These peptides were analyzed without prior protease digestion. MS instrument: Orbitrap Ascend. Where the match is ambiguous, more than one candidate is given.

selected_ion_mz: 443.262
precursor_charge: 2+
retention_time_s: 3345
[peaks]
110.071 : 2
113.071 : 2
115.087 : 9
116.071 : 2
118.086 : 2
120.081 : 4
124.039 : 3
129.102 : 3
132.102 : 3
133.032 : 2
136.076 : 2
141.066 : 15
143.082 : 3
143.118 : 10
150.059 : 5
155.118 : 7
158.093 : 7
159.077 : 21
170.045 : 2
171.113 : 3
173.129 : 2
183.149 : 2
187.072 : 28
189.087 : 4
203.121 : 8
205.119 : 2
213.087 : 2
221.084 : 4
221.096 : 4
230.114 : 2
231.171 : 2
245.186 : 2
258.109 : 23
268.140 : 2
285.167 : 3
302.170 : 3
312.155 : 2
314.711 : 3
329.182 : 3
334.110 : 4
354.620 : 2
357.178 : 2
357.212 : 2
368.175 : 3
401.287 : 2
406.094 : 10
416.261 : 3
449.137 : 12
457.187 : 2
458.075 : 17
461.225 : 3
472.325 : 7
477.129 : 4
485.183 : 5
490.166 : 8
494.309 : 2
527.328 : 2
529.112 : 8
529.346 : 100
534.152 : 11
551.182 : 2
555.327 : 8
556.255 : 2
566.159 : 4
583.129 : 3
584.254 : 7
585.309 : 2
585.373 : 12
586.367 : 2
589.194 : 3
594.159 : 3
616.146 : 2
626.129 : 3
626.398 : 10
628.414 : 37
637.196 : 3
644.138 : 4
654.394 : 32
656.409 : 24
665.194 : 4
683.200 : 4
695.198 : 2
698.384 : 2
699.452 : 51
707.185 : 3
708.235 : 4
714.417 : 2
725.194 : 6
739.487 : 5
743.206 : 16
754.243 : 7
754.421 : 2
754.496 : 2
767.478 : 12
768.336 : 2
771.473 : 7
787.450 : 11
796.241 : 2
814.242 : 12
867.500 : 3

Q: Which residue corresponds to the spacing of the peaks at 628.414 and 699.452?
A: Gap 71.038: alanine (A), residue mass 71.037.

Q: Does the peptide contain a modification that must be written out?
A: None.

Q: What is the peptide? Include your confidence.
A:
#1 GEAVGARLI (99%)

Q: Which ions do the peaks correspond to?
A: 529.346 [y5] | 699.452 [y7] | 628.414 [y6] | 187.072 [b2] | 258.109 [b3] | 159.077 [a2] | 472.325 [y4] | 132.102 [y1] | 285.167 [int. GAR] | 314.711 [y6^2] | 329.182 [a4] | 357.178 [b4] | 245.186 [y2] | 401.287 [y3] | 754.421 [b8] | 230.114 [a3]

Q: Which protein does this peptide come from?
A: Nucleolar protein 56 (NOP56, O00567), residues 301 to 309.